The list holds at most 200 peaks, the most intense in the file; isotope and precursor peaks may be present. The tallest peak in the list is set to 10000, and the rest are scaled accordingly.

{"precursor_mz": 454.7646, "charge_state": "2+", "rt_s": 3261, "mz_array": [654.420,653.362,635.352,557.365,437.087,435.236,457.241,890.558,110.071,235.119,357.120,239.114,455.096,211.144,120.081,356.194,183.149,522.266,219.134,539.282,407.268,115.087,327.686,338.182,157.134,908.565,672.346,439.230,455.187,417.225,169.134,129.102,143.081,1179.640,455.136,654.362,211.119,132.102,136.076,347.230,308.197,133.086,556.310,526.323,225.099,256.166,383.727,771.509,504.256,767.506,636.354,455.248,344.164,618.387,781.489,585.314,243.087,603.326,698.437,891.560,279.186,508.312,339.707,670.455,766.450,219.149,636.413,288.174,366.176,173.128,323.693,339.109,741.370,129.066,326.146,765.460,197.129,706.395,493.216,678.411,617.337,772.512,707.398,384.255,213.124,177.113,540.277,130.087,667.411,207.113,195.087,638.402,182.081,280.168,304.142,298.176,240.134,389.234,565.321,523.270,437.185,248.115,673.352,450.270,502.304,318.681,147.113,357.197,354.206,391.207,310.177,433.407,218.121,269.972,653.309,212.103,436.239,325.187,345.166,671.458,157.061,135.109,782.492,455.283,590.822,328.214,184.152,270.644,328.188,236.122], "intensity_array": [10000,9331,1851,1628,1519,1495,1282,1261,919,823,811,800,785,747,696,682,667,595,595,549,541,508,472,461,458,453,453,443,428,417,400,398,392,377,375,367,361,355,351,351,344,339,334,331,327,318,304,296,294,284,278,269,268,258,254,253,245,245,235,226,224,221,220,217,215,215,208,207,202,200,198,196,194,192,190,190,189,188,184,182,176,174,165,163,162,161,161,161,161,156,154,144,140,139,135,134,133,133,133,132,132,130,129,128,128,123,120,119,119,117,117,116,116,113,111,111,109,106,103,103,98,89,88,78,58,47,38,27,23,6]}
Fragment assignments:
132.102,y1
219.134,y2
356.194,y3
457.241,y4
556.310,y5
653.362,y6
766.450,y7
383.727,y7 2+
143.081,b2
256.166,b3
338.182,y3-H2O
439.230,y4-H2O
635.352,y6-H2O
115.087,a2
280.168,internal PVT-H2O
298.176,internal PVT
326.146,internal THS
435.236,internal PVTH
522.266,internal PVTHS
110.071,imm H
357.197,y3 iso1
436.239,internal PVTH iso1
523.270,internal PVTHS iso1
636.354,y6-H2O iso1
654.362,y6 iso1
Proposed peptide: AAIPVTHSL [99%]
PTMs: none
Molecular formula: C41H69N11O12
Monoisotopic mass: 907.5127 Da
Mass error: +2.1 ppm
Cleavages seen: 7 of 8
From protein: GTPase-activating Rap/Ran-GAP domain-like protein 3 (GARNL3, Q5VVW2)
Protein positions: 887-895
Species: Homo sapiens

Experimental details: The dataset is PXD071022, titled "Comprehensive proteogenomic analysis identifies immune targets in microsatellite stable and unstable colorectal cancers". Sample origin: Homo sapiens. Conditions of this sample: material: primary tumor tissue (colon); clinical group: colorectal adenocarcinoma; extract: HLA class I peptides (W6/32 immunoprecipitation). Prep note: protease digestion skipped. The spectra were recorded on Orbitrap Ascend.